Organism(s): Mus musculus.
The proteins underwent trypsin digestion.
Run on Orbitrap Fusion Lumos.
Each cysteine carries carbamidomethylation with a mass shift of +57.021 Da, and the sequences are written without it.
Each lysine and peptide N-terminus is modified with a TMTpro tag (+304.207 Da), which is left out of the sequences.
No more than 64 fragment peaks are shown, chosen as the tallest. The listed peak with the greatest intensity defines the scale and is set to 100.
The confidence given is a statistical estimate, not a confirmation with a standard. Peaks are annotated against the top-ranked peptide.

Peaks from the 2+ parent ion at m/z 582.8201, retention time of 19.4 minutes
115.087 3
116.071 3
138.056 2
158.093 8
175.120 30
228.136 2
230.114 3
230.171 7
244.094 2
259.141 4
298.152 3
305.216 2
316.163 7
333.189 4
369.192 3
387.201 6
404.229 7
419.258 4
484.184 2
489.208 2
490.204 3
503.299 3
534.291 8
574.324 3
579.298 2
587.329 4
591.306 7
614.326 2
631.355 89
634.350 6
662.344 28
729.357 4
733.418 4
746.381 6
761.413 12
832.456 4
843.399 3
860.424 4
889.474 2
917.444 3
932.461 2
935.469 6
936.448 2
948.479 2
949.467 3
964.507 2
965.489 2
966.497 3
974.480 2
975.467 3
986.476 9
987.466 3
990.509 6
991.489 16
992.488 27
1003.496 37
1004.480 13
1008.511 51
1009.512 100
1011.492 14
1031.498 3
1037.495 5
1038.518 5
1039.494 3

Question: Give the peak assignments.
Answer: 175.120 -> y1, 333.189 -> y3, 404.229 -> y4, 503.299 -> y5, 631.355 -> y7, 746.381 -> y8, 419.258 -> b1, 534.291 -> b2, 591.306 -> b3, 662.344 -> b4, 761.413 -> b5, 832.456 -> b6, 889.474 -> b7, 158.093 -> y1-17, 259.141 -> y2-17, 316.163 -> y3-17, 387.201 -> y4-17, 614.326 -> y7-17, 729.357 -> y8-17, 634.350 -> a4, 733.418 -> a5, 228.136 -> internal GAV, 230.114 -> internal AGT, 244.094 -> internal DGA, 305.216 -> intact tag

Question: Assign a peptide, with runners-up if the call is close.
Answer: NDGAVAGTR (confidence 0.99)

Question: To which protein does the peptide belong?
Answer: CAP-Gly domain-containing linker protein 1 (Clip1, Q922J3), residues 252 to 260; it is shared, with other genes numbering 1.

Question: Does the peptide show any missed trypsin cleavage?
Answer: Count: 0.

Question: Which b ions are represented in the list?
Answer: b1, b2, b3, b4, b5, b6 and b7.